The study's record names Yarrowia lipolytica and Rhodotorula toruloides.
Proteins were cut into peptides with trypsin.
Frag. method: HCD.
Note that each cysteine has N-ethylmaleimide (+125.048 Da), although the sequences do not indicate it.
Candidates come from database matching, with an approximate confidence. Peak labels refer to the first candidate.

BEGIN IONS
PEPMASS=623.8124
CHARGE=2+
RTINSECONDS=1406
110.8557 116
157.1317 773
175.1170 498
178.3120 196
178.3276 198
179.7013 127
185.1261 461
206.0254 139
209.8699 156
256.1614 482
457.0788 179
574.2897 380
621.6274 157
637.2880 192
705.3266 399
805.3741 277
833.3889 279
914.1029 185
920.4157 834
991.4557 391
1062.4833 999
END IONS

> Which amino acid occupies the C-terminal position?
K, lysine.

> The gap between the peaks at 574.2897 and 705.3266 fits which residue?
Measured gap 131.0369 versus residue mass 131.0405: a match to methionine (M).

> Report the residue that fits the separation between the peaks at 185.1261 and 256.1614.
Observed 71.0353, residue mass 71.0371, matched to alanine (A).

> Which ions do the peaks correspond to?
574.2897: y6+, 705.3266: y7+, 833.3889: y8+, 920.4157: y9+, 991.4557: y10+, 1062.4833: y11+, 185.1261: b2+, 256.1614: b3+, 157.1317: a2+

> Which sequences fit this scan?
AIAASQMAQNGGK
Reliability: firm, 99%
Alternatives: none

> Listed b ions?
b2 and b3.

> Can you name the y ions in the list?
y6, y7, y8, y9, y10 and y11.